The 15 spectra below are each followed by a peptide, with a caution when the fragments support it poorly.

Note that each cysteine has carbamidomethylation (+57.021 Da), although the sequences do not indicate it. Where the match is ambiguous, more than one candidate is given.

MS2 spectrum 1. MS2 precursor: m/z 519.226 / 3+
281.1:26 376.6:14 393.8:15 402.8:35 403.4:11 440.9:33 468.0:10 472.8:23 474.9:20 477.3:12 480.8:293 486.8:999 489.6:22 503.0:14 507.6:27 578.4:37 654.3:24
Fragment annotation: 486.8 parent-H3PO4 3+, 480.8 b8-H2O 2+, 578.4 y5, 402.8 y7 2+, 440.9 b8-H3PO4 2+, 654.3 b6-H3PO4, 489.6 b8 2+
Ranking:
1) LGREES[+79.9663]PETESNK	probable
Elemental formula: C59H99N18O29P | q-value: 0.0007 | Observed mass: 1554.656 Da

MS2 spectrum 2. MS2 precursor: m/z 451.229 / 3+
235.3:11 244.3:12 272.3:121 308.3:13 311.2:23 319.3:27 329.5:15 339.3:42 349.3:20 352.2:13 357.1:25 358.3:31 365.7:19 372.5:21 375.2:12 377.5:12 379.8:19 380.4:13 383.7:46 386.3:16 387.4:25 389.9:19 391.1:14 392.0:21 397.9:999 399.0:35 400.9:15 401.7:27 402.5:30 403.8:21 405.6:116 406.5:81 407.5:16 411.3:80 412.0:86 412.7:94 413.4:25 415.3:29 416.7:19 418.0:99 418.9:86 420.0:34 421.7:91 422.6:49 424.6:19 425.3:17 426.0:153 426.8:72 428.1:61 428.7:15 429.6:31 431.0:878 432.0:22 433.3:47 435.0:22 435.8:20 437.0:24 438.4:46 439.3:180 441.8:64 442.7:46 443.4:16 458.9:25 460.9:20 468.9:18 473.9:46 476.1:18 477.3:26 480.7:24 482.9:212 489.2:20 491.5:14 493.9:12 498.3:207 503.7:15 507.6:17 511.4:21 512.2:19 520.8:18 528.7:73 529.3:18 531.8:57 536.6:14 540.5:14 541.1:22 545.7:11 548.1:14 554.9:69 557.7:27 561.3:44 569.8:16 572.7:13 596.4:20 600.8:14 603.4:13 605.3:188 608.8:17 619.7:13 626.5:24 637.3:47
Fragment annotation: 498.3 y8 2+, 605.3 y10 2+, 439.3 y3, 272.3 y2, 637.3 y5
Ranking:
1) AATITTRPTS[+79.9663]PR	probable
Elemental formula: C53H95N18O21P | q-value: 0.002 | Observed mass: 1350.665 Da

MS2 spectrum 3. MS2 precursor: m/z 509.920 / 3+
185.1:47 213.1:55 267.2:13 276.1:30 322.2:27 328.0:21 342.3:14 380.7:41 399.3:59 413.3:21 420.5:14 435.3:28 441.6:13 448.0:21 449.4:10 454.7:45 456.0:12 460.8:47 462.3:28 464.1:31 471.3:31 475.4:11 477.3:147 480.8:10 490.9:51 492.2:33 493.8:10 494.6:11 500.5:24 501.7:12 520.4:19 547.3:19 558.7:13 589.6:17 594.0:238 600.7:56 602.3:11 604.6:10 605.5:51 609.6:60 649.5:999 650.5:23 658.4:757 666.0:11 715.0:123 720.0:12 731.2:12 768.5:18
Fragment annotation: 649.5 y10-H2O 2+, 658.4 y10 2+, 594.0 y9 2+, 477.3 parent-H3PO4 3+, 715.0 y11 2+, 609.6 y10-H3PO4 2+, 399.3 y6 2+, 213.1 b2, 185.1 a2, 276.1 y2
Ranking:
1) VLEFLES[+79.9663]PKETR	secure
Elemental formula: C65H107N16O24P | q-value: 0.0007 | Observed mass: 1526.738 Da

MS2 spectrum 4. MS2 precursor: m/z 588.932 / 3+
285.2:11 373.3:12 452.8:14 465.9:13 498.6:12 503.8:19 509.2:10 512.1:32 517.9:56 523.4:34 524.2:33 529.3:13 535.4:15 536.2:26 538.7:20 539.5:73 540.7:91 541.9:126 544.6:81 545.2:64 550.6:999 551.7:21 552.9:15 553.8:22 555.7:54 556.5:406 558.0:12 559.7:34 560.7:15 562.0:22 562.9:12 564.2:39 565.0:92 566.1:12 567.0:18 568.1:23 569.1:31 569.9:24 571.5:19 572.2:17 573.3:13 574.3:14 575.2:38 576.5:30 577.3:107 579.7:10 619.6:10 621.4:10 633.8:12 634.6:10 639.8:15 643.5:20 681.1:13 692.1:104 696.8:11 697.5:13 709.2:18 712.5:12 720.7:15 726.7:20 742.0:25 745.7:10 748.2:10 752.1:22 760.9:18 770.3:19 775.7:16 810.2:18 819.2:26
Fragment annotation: 556.5 parent-H3PO4 3+, 692.1 y12 2+, 559.7 y10 2+
Ranking:
1) KSS[+79.9663]PS[+79.9663]TSGKQEDILK	favoured
2) KS[+79.9663]SPS[+79.9663]TSGKQEDILK	outside chance
3) KSS[+79.9663]PST[+79.9663]SGKQEDILK	outside chance
4) KSS[+79.9663]PSTS[+79.9663]GKQEDILK	outside chance
Too few site-determining ions to place the modification firmly.
Observed mass: 1763.774 Da

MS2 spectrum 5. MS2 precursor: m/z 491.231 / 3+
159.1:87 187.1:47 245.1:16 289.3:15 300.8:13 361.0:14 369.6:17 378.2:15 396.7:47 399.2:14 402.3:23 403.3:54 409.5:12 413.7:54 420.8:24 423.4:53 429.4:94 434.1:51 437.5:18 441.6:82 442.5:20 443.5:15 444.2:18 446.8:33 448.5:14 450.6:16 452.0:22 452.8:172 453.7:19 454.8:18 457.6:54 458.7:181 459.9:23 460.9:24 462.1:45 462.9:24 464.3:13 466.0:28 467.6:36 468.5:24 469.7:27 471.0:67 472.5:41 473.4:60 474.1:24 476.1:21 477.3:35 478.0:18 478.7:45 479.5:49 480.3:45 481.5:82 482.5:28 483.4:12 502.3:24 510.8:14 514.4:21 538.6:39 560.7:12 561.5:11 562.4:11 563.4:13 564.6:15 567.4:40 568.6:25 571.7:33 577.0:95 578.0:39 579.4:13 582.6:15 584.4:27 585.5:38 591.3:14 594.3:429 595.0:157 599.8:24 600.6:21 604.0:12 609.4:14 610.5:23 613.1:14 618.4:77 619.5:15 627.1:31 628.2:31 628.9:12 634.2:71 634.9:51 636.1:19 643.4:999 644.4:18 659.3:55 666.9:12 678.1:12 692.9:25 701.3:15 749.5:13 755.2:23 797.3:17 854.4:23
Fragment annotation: 643.4 y11 2+, 594.3 y11-H3PO4 2+, 458.7 parent-H3PO4 3+, 429.4 y11 3+, 159.1 a2, 618.4 y5, 187.1 b2, 755.2 b7, 854.4 b8, 402.3 y3, 619.5 y5 isotope
Ranking:
1) SVSS[+79.9663]GEKVESLNR	favoured
2) SVS[+79.9663]SGEKVESLNR	outside chance
Too few site-determining ions to place the modification firmly.
Observed mass: 1470.671 Da

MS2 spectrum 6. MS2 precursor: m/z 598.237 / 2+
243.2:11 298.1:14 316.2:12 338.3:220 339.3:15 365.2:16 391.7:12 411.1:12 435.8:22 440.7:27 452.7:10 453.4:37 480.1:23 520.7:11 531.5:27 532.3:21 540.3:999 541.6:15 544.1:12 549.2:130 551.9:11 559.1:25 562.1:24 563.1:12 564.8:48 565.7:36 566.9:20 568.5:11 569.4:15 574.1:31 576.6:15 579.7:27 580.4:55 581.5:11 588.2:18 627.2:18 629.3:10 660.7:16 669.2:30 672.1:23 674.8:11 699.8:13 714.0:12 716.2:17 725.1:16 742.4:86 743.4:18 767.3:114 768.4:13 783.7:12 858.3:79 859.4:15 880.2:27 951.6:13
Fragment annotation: 338.3 y2, 549.2 parent-H3PO4 2+, 767.3 y5, 858.3 b7, 453.4 y3, 669.2 y5-H3PO4, 440.7 y6 2+, 859.4 b7 isotope, 768.4 y5 isotope
Ranking:
1) EGELS[+79.9663]FDYR	probable
Elemental formula: C49H71N12O21P | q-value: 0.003 | Observed mass: 1194.459 Da

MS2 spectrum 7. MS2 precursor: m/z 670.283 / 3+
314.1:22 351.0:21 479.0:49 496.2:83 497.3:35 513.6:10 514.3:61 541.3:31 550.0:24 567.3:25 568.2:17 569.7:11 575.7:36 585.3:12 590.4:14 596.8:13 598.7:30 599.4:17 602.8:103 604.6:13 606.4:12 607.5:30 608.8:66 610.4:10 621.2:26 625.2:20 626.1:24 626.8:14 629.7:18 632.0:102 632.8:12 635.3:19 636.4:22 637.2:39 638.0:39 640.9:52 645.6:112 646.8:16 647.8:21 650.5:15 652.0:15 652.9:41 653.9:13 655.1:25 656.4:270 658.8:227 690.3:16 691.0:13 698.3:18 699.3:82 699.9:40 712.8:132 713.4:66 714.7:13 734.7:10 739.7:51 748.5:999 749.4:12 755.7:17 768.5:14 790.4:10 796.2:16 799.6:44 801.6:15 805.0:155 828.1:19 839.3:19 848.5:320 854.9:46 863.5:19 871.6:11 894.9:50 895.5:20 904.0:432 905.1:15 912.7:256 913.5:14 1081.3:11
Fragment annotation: 748.5 y13 2+, 848.5 y15 2+, 656.4 y11 2+, 912.7 y16 2+, 805.0 y14 2+, 712.8 y12 2+, 645.6 y17-H2O 3+ or y17-NH3 3+, 602.8 y16-H2O 3+, 496.2 b5-H2O, 699.3 y6 or b13 2+, 514.3 b5, 799.6 y15-H3PO4 2+, 497.3 b5-H2O isotope, 541.3 y9 2+, 598.7 y10 2+, 567.3 b6-H2O, 550.0 y10-H3PO4 2+, 314.1 b3
Ranking:
1) GQQSIAIDDS[+79.9663]NTSGHENR	uncertain
2) GQQSIAIDDSNT[+79.9663]SGHENR	outside chance
3) GQQSIAIDDSNTS[+79.9663]GHENR	outside chance
Too few site-determining ions to place the modification firmly.
Observed mass: 2007.827 Da

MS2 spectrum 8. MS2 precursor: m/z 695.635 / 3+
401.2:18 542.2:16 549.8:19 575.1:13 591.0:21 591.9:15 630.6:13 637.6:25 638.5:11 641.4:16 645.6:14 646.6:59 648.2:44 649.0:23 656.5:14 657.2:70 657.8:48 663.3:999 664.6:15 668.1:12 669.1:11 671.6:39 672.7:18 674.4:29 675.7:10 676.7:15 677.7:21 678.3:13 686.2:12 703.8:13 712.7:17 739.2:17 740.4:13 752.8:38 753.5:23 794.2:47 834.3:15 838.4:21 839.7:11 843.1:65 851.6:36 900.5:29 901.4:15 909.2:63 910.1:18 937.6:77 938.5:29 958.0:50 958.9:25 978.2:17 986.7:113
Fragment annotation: 663.3 parent-H3PO4 3+, 986.7 y18 2+, 843.1 y15 2+, 958.0 y17 2+, 794.2 y15-H3PO4 2+, 648.2 y13-H3PO4 2+, 851.6 y16-H3PO4 2+, 900.5 y16 2+, 838.4 y8
Ranking:
1) IGDDYQNVNEVVSHGSGS[+79.9663]K	outside chance
2) IGDDYQNVNEVVSHGS[+79.9663]GSK	outside chance
3) IGDDYQNVNEVVS[+79.9663]HGSGSK	outside chance
Too few site-determining ions to place the modification firmly.
Observed mass: 2083.883 Da

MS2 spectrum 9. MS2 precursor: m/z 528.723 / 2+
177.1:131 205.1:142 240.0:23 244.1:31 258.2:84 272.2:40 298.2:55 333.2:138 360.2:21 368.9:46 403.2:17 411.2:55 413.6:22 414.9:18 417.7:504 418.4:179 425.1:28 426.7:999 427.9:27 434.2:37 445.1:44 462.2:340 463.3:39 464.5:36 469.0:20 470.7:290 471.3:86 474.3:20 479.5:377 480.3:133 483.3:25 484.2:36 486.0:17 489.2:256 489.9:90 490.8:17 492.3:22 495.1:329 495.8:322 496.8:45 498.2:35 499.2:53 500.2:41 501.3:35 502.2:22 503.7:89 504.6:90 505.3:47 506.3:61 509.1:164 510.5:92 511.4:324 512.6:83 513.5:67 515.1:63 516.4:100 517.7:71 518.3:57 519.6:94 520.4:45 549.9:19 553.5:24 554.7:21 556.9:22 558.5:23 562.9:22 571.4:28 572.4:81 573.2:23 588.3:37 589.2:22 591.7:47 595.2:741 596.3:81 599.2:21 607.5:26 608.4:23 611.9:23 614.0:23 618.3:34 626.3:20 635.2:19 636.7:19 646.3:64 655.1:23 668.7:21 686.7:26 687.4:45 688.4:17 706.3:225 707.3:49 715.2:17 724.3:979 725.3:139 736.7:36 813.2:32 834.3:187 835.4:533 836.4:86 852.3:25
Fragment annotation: 426.7 y7 2+, 724.3 y6, 595.2 y5, 835.4 y7-NH3, 479.5 parent-H3PO4 2+, 462.2 b4, 706.3 y6-H2O, 834.3 y7-H2O, 205.1 b2, 725.3 y6 isotope, 333.2 b3, 177.1 a2, 519.6 parent-H2O 2+, 836.4 y7-NH3 isotope, 596.3 y5 isotope, 646.3 b6, 411.2 y3, 463.3 b4 isotope, 498.2 y4, 244.1 y2, 852.3 y7, 626.3 y6-H3PO4, 715.2 b7-H3PO4
Ranking:
1) GFQEPSS[+79.9663]PK	secure
Elemental formula: C43H66N11O18P | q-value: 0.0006 | Observed mass: 1055.431 Da

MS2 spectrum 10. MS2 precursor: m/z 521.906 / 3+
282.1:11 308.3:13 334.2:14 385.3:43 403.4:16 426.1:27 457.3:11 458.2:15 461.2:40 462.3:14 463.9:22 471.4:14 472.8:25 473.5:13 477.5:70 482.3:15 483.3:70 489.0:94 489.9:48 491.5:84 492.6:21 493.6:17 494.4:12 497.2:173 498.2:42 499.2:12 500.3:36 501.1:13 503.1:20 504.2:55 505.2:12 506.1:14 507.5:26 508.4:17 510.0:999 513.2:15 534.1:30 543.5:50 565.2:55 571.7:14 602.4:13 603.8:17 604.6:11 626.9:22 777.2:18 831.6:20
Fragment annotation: 491.5 y11-H2O 2+, 565.2 b5, 461.2 y5, 500.3 y11 2+, 462.3 y5 isotope
Ranking:
1) ATS[+79.9663]PQPDGPTAGGSLK	uncertain
2) AT[+79.9663]SPQPDGPTAGGSLK	outside chance
Too few site-determining ions to place the modification firmly.
Observed mass: 1562.696 Da

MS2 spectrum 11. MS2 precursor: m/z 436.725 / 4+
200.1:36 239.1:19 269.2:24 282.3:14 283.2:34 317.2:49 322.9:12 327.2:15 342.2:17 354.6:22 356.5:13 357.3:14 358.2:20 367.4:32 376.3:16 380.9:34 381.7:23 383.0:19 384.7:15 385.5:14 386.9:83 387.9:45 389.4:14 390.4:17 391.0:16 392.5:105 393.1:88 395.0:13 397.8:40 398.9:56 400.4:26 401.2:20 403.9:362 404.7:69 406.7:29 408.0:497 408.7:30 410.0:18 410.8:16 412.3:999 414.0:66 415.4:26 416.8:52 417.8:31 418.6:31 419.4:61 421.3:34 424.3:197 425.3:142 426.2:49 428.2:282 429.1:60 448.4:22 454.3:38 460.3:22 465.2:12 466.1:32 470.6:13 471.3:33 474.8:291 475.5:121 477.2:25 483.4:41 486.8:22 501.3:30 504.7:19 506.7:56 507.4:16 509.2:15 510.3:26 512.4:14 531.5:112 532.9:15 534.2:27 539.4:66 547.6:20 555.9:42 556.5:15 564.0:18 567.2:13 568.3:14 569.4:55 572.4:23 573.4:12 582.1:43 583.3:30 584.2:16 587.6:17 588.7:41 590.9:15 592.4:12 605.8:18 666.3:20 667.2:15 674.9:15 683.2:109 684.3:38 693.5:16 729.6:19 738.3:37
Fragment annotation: 412.3 parent-H3PO4 4+, 474.8 y8 2+, 424.3 y7 2+, 531.5 y9 2+, 683.2 b6, 386.9 y10-H2O 3+ or y10-NH3 3+, 684.3 b6 isotope, 200.1 b2, 471.3 b5-H3PO4, 400.4 b8-H3PO4 2+, 269.2 b3-H3PO4
Ranking:
1) KAS[+79.9663]SDNLTHQPPLKK	favoured
2) KASS[+79.9663]DNLTHQPPLKK	outside chance
Too few site-determining ions to place the modification firmly.
Observed mass: 1742.871 Da

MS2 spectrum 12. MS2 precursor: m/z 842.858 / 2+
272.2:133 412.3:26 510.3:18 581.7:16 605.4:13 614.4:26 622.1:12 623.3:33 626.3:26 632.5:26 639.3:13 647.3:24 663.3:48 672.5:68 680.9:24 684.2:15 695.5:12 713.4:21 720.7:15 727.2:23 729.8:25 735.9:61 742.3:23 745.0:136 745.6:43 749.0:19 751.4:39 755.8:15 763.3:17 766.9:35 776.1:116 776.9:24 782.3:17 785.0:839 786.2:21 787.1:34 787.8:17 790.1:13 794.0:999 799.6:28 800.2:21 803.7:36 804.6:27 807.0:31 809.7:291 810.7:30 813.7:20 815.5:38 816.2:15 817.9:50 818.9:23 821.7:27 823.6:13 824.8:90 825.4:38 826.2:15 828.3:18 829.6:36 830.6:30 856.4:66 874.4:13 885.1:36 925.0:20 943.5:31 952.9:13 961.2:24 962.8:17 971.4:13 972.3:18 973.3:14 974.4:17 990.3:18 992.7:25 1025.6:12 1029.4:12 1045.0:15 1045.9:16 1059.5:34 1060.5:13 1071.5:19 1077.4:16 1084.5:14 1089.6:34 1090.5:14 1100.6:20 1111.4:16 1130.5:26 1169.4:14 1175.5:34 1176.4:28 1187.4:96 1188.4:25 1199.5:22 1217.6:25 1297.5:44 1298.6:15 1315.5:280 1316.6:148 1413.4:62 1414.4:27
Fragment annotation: 794.0 parent-H3PO4 2+, 1315.5 b14-H3PO4, 1316.6 b14-H3PO4 isotope, 272.2 y2, 1187.4 y11, 1413.4 b14, 885.1 y7, 787.1 y7-H3PO4, 1059.5 y9, 1175.5 b12, 1089.6 y11-H3PO4, 623.3 y13-H3PO4 2+, 1176.4 b12 isotope, 1414.4 b14 isotope, 1130.5 y10, 626.3 b7, 412.3 y4-H3PO4, 729.8 y14 2+, 647.3 y5, 961.2 y9-H3PO4, 713.4 b8, 800.2 b9, 1077.4 b12-H3PO4, 1090.5 y11-H3PO4 isotope, 1060.5 y9 isotope
Ranking:
1) LLDGVGASSS[+79.9663]AHGT[+79.9663]PR	probable
2) LLDGVGASS[+79.9663]SAHGT[+79.9663]PR	outside chance
Too few site-determining ions to place the modification firmly.
Elemental formula: C63H107N21O29P2 | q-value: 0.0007 | Observed mass: 1683.701 Da

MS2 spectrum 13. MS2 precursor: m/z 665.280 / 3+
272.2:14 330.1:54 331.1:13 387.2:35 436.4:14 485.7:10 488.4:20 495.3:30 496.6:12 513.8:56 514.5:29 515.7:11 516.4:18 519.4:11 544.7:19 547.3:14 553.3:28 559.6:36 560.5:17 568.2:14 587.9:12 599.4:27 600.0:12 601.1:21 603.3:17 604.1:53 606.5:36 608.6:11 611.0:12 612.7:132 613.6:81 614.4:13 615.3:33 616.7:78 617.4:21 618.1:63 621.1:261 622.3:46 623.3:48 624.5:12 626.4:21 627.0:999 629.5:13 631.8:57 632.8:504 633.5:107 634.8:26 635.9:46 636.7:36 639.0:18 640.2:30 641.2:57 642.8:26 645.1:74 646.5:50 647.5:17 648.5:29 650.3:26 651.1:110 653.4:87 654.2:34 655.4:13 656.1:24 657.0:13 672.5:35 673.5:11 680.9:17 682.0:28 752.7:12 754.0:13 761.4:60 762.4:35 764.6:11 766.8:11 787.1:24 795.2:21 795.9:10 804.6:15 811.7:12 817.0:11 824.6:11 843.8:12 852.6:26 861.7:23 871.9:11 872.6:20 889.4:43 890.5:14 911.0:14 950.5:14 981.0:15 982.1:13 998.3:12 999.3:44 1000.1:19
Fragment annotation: 632.8 parent-H3PO4 3+, 612.7 y11 2+, 513.8 y9 2+, 889.4 y8, 387.2 b3, 640.2 b12-H3PO4 2+, 553.3 b9 2+, 599.4 y5-H2O, 890.5 y8 isotope
Ranking:
1) RDDESS[+79.9663]PTHQGSELAER	probable
2) RDDES[+79.9663]SPTHQGSELAER	outside chance
Too few site-determining ions to place the modification firmly.
Elemental formula: C75H121N26O36P | Observed mass: 1992.818 Da

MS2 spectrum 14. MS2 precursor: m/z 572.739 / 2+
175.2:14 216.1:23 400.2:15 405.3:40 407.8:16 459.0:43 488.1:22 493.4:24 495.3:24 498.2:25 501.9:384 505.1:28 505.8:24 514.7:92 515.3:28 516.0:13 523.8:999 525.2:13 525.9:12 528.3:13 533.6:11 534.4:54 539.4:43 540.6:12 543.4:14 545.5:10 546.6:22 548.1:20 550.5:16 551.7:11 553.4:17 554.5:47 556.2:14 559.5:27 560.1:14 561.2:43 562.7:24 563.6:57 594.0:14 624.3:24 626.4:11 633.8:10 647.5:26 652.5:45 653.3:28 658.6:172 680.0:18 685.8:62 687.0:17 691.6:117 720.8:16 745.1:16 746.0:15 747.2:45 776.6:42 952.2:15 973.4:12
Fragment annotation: 523.8 parent-H3PO4 2+, 534.4 y4, 405.3 y3, 647.5 y5, 498.2 b4, 400.2 b4-H3PO4
Ranking:
1) TS[+79.9663]NDLEMVR	uncertain
2) T[+79.9663]SNDLEMVR	uncertain
Too few site-determining ions to place the modification firmly.
Observed mass: 1143.463 Da

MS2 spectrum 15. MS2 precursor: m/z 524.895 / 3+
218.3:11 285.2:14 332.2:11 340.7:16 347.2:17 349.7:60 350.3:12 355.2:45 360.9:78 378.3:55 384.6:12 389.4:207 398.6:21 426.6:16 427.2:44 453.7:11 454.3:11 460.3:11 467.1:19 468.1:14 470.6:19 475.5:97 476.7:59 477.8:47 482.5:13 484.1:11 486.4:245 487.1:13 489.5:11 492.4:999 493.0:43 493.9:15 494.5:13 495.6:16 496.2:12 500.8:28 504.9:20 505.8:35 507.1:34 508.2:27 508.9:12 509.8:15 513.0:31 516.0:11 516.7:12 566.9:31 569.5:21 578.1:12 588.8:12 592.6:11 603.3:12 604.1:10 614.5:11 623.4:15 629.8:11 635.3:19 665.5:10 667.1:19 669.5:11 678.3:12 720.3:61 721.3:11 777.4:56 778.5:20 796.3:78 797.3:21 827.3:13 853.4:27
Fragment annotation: 492.4 parent-H3PO4 3+, 389.4 y7 2+, 475.5 b8 2+, 796.3 b6, 360.9 y6 2+, 720.3 y6, 349.7 b6-H3PO4 2+, 777.4 y7, 378.3 b7-H3PO4 2+, 853.4 b7, 398.6 b6 2+, 797.3 b6 isotope, 569.5 b5-H3PO4, 778.5 y7 isotope, 721.3 y6 isotope
Ranking:
1) RQNT[+79.9663]SEGPEFEAK	favoured
2) RQNTS[+79.9663]EGPEFEAK	outside chance
Too few site-determining ions to place the modification firmly.
Observed mass: 1571.663 Da

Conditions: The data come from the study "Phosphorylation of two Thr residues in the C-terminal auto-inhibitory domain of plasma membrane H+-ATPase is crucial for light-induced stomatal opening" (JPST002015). The sample was sourced from Arabidopsis thaliana. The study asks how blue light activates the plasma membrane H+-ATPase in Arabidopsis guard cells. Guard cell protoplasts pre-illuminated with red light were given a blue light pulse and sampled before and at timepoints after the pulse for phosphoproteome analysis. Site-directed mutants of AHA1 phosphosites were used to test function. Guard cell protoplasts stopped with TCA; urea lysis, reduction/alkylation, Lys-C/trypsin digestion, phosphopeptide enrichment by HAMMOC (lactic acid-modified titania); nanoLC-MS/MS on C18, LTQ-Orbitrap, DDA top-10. Proteolysis: trypsin. Data acquired on LTQ Orbitrap. Fragments were measured at unit resolution, so match them within 0.5 m/z.